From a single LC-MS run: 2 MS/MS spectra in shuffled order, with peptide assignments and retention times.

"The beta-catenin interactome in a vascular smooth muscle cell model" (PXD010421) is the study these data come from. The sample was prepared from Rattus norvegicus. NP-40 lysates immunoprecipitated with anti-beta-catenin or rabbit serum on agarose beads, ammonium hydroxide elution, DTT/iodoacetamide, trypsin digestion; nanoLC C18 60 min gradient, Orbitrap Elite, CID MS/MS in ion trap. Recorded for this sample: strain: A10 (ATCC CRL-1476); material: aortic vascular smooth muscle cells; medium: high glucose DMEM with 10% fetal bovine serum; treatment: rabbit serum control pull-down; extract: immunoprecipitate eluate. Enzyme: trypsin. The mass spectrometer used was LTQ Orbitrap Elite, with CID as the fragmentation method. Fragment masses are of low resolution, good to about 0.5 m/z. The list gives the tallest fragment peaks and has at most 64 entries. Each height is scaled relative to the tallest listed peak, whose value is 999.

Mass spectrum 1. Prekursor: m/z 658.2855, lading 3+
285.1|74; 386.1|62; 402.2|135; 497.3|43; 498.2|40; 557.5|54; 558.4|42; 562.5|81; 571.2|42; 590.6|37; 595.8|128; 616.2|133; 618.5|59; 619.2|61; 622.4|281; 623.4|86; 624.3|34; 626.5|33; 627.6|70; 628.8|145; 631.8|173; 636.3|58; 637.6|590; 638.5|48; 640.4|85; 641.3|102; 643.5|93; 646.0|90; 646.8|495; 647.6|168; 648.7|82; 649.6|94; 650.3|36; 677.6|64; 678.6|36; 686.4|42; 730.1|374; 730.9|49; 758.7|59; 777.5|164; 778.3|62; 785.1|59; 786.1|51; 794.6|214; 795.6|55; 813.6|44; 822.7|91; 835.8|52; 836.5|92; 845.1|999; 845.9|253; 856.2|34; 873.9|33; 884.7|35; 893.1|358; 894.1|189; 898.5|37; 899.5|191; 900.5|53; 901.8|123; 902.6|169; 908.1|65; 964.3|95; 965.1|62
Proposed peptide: [+57.0215]-LNTESQGC[+57.0215]NHEEDAGVR [85%]
Assigned peaks: y(15)^2 at 845.1; y(13)^2 at 730.1; y(11)^2 at 622.4; y(14)^2 at 794.6; b(13)-18^2 at 777.5; y(4) at 402.2; y(16)^2 at 901.8; b(2) at 285.1; b(3) at 386.1; b(4)-18 at 497.3; y(12)^2 at 686.4
Elution time: 14.2 minutes

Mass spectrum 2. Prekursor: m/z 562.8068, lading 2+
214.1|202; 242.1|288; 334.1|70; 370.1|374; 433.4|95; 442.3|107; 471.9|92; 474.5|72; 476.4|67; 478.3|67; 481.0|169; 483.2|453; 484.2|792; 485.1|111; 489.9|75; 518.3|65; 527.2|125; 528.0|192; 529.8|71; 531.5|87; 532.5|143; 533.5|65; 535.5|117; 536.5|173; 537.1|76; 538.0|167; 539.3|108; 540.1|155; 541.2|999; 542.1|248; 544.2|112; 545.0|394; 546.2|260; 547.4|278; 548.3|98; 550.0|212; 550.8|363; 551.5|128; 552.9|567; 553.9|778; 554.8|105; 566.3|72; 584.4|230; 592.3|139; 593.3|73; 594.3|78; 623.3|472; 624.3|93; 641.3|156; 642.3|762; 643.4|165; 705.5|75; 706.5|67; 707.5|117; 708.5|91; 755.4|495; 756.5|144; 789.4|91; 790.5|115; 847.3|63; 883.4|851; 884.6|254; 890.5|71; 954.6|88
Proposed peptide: [+57.0215]-IAQITGPPDR [85%]
Assigned peaks: y(5) at 541.2; y(8) at 883.4; y(4) at 484.2; precursor-18^2 at 553.9; y(6) at 642.3; y(7) at 755.4; b(6)-18 at 623.3; b(4) at 483.2; b(3) at 370.1; b(2) at 242.1; y(8) iso1 at 884.6; y(5) iso1 at 542.1; b(5) at 584.4; a(2) at 214.1; y(6) iso1 at 643.4; b(6) at 641.3; y(7) iso1 at 756.5; y(4) iso1 at 485.1; y(8)^2 at 442.3; y(9) at 954.6; b(5)-18 at 566.3
Elution time: 27.4 minutes